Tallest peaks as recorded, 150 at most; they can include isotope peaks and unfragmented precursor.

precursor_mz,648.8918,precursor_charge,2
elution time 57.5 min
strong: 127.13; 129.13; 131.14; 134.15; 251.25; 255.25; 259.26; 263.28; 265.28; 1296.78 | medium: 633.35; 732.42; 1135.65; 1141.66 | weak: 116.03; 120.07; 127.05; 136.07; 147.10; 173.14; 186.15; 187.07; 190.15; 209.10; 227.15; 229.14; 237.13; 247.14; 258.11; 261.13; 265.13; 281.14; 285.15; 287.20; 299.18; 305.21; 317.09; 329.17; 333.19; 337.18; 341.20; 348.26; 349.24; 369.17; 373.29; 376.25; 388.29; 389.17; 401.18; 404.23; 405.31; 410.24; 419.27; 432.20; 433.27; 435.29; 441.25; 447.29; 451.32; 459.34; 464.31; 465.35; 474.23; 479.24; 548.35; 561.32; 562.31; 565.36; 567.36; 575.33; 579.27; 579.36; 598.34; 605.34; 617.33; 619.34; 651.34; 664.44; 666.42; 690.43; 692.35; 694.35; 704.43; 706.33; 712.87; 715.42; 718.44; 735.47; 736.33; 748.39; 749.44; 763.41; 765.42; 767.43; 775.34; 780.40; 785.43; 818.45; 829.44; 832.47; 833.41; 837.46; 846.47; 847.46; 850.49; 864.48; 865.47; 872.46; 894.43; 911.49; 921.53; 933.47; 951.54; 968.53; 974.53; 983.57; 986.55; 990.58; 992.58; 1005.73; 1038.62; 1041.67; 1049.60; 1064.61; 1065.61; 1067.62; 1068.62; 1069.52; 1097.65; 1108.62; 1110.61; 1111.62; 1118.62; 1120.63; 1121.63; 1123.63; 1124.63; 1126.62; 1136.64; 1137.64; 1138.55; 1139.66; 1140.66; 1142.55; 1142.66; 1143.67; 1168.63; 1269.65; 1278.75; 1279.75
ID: [+304.2071]-AADAVNK[+304.2071]
Estimated confidence: 90%
Other candidates: none close
Theoretical neutral mass: 1295.7694 Da; Precursor mass error: -0.3 ppm; Intensity explained: 41%; Backbone bonds with an ion: 6 of 6; Observed mass: 1295.769 Da
Ions assigned:
451.32 → y1+
565.36 → y2+
664.44 → y3+
735.47 → y4+
850.49 → y5+
921.53 → y6+
376.25 → b1+
447.29 → b2+
562.31 → b3+
633.35 → b4+
732.42 → b5+
846.47 → b6+
718.44 → y4-NH3+
832.47 → y5-H2O+
829.44 → b6-NH3+
348.26 → a1+
704.43 → a5+
1296.78 → prec+
305.21 → intact tag
127.13 → reporter ion
129.13 → reporter ion
131.14 → reporter ion
134.15 → reporter ion
847.46 → b6+ 13C

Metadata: Sample species: Cricetulus griseus. Sample details: run type: fraction series; strain: CHO-K1 GS; material: cells; extract: tryptic peptides, high pH reversed-phase fraction; fraction: fraction 2. The sample was digested using trypsin. The instrument in this experiment was timsTOF Pro.